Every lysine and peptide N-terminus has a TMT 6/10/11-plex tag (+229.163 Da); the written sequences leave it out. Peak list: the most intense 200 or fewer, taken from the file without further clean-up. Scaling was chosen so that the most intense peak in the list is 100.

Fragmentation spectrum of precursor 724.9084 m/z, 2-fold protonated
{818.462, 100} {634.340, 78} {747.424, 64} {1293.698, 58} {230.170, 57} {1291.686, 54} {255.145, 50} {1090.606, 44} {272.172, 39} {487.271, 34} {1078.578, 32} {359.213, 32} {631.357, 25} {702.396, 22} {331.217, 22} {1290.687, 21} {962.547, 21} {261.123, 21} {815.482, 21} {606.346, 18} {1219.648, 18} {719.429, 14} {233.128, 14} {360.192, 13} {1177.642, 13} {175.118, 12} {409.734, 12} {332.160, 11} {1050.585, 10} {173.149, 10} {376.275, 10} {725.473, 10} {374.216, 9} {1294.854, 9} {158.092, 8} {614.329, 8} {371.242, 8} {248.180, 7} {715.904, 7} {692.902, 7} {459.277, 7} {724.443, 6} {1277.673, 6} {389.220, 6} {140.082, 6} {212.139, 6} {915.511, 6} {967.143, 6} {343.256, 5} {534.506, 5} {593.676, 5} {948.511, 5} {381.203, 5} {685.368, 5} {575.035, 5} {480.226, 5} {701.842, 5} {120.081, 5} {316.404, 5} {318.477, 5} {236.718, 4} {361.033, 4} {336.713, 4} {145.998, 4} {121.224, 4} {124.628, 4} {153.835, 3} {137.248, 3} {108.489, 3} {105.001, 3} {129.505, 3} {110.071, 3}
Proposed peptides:
* EQFIAPYVPR [99%]
Formula: C66[13C]4H106N15[15N]O17; Calculated mass: 1447.8026 Da; Share of listed intensity explained: 71%; Bonds covered: 9 of 9; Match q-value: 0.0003; Measured neutral mass: 1447.802 Da
Peak labels:
120.081	immonium F
158.092	y1-NH3
175.118	y1
230.170	whole tag
233.128	internal-PY-CO
255.145	y2-NH3
261.123	internal-PY
272.172	y2
331.217	a1
332.160	internal-APY
359.213	b1
360.192	internal-PYV
371.242	y3
389.220	internal-QFI
459.277	a2
487.271	b2
606.346	a3
614.329	y5-NH3
631.357	y5
634.340	b3
685.368	y6-NH3
702.396	y6
715.904	precursor-H2O 2+
719.429	a4
747.424	b4
815.482	y7
818.462	b5
915.511	b6
962.547	y8
1050.585	a7
1078.578	b7
1090.606	y9
1177.642	b8

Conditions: Organism: Canis lupus familiaris. Time-resolved APEX2 proximity proteomics of ZO-1 in MDCK-II cells after a calcium switch, to follow how tight junction composition changes during belt assembly. Samples are compared with the calcium-depleted state (time zero) using TMT10plex labelling. Experimental condition: strain: MDCK-II. Cleaved with trypsin. The measurements were made on Orbitrap Fusion Lumos.